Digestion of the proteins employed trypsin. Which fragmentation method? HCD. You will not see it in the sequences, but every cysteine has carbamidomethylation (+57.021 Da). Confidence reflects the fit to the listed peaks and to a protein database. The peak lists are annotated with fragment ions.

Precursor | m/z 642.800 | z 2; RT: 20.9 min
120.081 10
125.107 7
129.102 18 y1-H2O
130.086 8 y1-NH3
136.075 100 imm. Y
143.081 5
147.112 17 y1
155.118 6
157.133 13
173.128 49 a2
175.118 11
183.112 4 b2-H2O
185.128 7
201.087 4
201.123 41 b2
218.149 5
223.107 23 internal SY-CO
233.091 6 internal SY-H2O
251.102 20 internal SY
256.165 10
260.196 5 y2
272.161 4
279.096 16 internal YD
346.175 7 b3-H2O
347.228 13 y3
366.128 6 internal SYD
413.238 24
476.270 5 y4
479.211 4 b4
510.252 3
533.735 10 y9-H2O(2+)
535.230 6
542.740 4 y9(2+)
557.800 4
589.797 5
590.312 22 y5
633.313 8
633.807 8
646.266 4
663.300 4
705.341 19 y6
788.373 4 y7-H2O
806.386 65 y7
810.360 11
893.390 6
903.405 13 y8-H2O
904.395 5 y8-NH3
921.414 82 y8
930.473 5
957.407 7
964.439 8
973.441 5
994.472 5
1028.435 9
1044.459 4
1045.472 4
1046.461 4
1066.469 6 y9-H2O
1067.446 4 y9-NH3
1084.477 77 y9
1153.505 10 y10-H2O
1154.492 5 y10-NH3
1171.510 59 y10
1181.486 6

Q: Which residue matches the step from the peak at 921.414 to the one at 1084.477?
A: The match is tyrosine (Y): gap 163.063, residue mass 163.063.

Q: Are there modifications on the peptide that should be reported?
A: No reportable modification.

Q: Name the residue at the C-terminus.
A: K (lysine).

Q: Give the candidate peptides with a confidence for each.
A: LSYDTDNESLK [near certain]

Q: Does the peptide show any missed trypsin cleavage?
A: No.

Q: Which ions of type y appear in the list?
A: y1, y2, y3, y4, y5, y6, y7, y8, y9 and y10.

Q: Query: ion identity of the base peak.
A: Assignment for m/z 136.075: imm. Y, i.e. the immonium ion of tyrosine.

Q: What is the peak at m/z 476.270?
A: At m/z 476.270: y4, corresponding to the last 4 residues (ESLK), charge 1+.